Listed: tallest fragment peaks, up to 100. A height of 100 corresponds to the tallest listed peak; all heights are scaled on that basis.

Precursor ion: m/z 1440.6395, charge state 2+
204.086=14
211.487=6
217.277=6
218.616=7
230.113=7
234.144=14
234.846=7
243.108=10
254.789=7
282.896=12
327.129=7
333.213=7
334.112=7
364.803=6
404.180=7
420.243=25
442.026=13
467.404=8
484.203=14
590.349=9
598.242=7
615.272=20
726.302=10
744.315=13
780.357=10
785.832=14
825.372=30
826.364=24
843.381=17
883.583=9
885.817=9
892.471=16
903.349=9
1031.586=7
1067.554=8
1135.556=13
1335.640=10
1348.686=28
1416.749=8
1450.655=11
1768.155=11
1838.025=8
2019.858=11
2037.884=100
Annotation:
230.113 internal TQ
234.144 y2
243.108 internal QN
333.213 y3
420.243 y4
484.203 b5-H2O
590.349 y6
726.302 b7-H2O
744.315 b7
825.372 b8-H2O
843.381 b8
892.471 y9
1135.556 y11
1335.640 y13
1450.655 y14
2019.858 y19-H2O
2037.884 y19
Match: EVGDTQNVPEETMDAENESSQAVSVSK
Confidence in the match: probable
Next best: none close
Modified residues: none | Protein match: Scaffold attachment factor B (safb, A0A671VNI5) | Position in protein: 274-300 | Neutral mass: 2879.264 Da | Order not shown by the fragments: E1-N7, P9-M13, A15-E16, N17-E18, S19-Q21, A22-V23, S26-K27

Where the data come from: The sample was sourced from Sparus aurata. Protease used: trypsin. MS used: Q Exactive.